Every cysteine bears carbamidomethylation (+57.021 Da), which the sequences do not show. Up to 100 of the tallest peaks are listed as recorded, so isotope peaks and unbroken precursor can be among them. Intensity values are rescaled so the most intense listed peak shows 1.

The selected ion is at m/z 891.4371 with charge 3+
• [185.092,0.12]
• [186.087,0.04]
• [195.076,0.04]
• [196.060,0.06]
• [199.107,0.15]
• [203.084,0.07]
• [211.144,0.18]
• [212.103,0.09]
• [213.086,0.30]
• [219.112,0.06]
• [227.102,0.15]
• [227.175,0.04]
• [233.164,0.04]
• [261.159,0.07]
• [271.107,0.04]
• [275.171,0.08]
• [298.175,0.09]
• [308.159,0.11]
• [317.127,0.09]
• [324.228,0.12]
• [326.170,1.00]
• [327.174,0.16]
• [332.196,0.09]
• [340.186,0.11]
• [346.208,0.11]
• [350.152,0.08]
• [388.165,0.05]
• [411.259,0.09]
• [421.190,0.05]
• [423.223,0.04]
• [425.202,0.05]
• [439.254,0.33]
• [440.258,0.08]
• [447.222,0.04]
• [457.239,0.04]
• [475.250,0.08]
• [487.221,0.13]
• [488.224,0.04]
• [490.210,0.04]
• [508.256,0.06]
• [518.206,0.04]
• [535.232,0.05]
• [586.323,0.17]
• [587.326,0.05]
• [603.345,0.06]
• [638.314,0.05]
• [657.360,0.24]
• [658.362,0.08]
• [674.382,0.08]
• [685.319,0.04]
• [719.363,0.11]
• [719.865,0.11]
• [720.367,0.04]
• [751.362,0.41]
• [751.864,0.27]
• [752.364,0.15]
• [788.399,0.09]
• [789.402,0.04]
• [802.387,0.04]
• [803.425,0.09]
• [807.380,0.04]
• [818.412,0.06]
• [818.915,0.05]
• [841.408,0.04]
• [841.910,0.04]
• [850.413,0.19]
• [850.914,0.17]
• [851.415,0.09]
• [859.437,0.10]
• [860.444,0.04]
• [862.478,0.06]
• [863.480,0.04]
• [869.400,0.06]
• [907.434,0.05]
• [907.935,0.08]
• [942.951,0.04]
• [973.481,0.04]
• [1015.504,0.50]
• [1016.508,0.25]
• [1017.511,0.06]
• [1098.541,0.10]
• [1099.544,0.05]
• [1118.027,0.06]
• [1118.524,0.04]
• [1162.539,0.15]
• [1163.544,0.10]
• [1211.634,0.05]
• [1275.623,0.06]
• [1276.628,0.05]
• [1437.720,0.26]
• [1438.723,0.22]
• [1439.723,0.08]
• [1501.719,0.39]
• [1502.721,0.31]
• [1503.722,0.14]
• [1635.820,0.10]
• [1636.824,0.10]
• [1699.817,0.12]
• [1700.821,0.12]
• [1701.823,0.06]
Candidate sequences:
* DPIIFAMANPTPEIM[Oxidation]PDEAKEAGAK [99%]
PTMs: oxidation on M15 | Precursor mass error: +0.8 ppm | Matched intensity: 94% | Taxon: Acetivibrio thermocellus | Precursor neutral mass: 2671.289 Da | Order not fixed by the main ion series: D1-P2, P10-T11, P12-E13, P16-D17, G23-K25
Ion assignments:
a2	185.092
int(AN)	186.087
b2-H2O	195.076
int(PT)	199.107
int(AM)	203.084
int(PI)	211.144
int(NP)	212.103
b2	213.086
int(FA)	219.112
int(PE)	227.102
int(II)	227.175
int(IF-CO)	233.164
int(IF)	261.159
y3	275.171
a3	298.175
b3-H2O	308.159
int(MAN)	317.127
int(PII)	324.228
b3	326.170
b3 isotope	327.174
int(IFA)	332.196
int(PEI)	340.186
y4	346.208
int(FAM)	350.152
int(AMAN)	388.165
a4	411.259
int(FAMA)	421.190
int(PTPE)	425.202
b4	439.254
b4 isotope	440.258
y5-H2O	457.239
y5	475.250
int(PEIM[Oxidation])	487.221
int(PEIM[Oxidation]) isotope	488.224
y10^2	508.256
b5	586.323
b5 isotope	587.326
y6	603.345
y12^2	638.314
b6	657.360
b6 isotope	658.362
y7	674.382
int(PTPEIM[Oxidation])	685.319
y14-CH4SO^2	719.363
y14-CH4SO^2 isotope	719.865
y14-CH4SO^2 2nd isotope	720.367
y14^2	751.362
y14^2 isotope	751.864
y14^2 2nd isotope	752.364
b7	788.399
b7 isotope	789.402
y8	803.425
y16-CH4SO^2	818.412
y16-CH4SO^2 isotope	818.915
y16-H2O^2	841.408
y16-H2O^2 isotope	841.910
y16^2	850.413
y16^2 isotope	850.914
y16^2 2nd isotope	851.415
b8	859.437
b8 isotope	860.444
y17^2	907.434
y17^2 isotope	907.935
y18^2	942.951
b9	973.481
y10	1015.504
y10 isotope	1016.508
y10 2nd isotope	1017.511
y11-CH4SO	1098.541
y11-CH4SO isotope	1099.544
y11	1162.539
y11 isotope	1163.544
y12	1275.623
y12 isotope	1276.628
y14-CH4SO	1437.720
y14-CH4SO isotope	1438.723
y14-CH4SO 2nd isotope	1439.723
y14	1501.719
y14 isotope	1502.721
y14 2nd isotope	1503.722
y16-CH4SO	1635.820
y16-CH4SO isotope	1636.824
y16	1699.817
y16 isotope	1700.821
y16 2nd isotope	1701.823

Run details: Sample details: organism: SEM1b microbial consortium (Ruminiclostridium thermocellum, Coprothermobacter proteolyticus, Methanothermobacter thermautotrophicus and others); material: cells from culture; medium: spruce cellulose medium; time: 18 h. The digestion used trypsin. The measurements used Q Exactive as the mass spectrometer and HCD for fragmentation.